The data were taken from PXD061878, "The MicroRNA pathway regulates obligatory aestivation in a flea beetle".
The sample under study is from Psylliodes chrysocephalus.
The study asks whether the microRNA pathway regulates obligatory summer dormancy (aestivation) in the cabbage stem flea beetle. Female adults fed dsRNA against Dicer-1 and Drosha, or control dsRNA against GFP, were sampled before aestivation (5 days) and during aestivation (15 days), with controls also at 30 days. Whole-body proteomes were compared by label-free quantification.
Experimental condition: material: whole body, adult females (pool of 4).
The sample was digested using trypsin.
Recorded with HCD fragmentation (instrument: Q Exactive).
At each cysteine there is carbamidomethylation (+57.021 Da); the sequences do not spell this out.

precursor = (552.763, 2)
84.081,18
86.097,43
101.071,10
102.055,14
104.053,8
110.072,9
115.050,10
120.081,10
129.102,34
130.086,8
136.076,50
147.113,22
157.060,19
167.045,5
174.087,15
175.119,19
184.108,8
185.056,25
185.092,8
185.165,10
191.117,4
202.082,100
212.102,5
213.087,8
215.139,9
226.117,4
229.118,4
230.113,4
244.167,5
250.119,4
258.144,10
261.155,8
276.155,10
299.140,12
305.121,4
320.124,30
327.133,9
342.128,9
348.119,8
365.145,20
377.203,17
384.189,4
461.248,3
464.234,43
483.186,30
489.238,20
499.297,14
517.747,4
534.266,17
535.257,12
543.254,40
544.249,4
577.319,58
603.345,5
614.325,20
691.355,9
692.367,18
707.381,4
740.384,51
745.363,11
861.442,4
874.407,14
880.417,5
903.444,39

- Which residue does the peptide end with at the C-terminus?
  K = lysine.

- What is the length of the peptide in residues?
  Residue count: 9.

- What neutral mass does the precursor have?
  In daltons, 1103.511, from (m/z − 1.00728) × 2.

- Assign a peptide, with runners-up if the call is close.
    SNYYLSTEK	0.99

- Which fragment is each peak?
  - 202.082: b2
- 577.319: y5
- 740.384: y6
- 136.076: imm. Y
- 86.097: imm. L/I
- 464.234: y4
- 903.444: y7
- 129.102: y1-H2O
- 185.056: b2-NH3
- 147.113: y1
- 365.145: b3
- 84.081: imm. K-NH3
- 377.203: y3
- 174.087: a2
- 102.055: imm. E
- 299.140: internal YY-CO
- 276.155: y2
- 258.144: y2-H2O
- 327.133: internal YY
- 348.119: b3-NH3
- 130.086: y1-NH3
- 544.249: parent-NH3^2

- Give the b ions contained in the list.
  b2 and b3.